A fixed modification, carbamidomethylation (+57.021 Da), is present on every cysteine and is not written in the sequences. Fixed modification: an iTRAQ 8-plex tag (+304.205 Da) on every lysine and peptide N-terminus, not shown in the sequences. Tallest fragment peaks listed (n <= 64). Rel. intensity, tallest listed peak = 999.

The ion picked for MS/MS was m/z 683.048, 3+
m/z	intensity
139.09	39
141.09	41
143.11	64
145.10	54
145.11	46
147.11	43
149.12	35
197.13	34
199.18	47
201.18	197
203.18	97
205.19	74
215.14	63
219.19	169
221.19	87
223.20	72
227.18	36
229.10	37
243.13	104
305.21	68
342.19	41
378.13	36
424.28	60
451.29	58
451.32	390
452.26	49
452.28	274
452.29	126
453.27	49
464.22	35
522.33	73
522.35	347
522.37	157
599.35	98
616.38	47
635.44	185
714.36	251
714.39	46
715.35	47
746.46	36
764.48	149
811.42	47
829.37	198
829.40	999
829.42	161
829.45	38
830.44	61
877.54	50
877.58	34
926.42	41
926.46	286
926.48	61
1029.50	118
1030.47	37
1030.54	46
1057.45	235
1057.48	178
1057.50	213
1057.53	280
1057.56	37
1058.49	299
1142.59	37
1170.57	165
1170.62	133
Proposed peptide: FFDDPMLLELAK
How sure: almost certain, 99%
Theoretical neutral mass: 2046.1321 Da
Explained intensity: 51%
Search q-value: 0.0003
From protein: 116 kDa U5 small nuclear ribonucleoprotein component (EFTUD2, A0ABI7WSW4)
Position in protein: 961-972
Species: Felis catus
Precursor neutral mass: 2046.122 Da
Order not shown by the fragments: none
Identified fragments: 451.32 (y1); 522.35 (y2); 635.44 (y3); 764.48 (y4); 877.58 (y5); 452.28 (b1); 599.35 (b2); 714.36 (b3); 829.40 (b4); 926.46 (b5); 1057.50 (b6); 1170.57 (b7); 746.46 (y4-H2O); 424.28 (a1); 1029.50 (a6); 215.14 (internal LE-CO); 229.10 (internal PM); 243.13 (internal LE); 378.13 (internal FDD); 305.21 (intact tag)

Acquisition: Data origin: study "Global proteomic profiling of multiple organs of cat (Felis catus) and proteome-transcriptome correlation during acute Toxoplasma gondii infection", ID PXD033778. The sample derives from Felis catus. Digested with trypsin. Source instrument: TripleTOF 5600.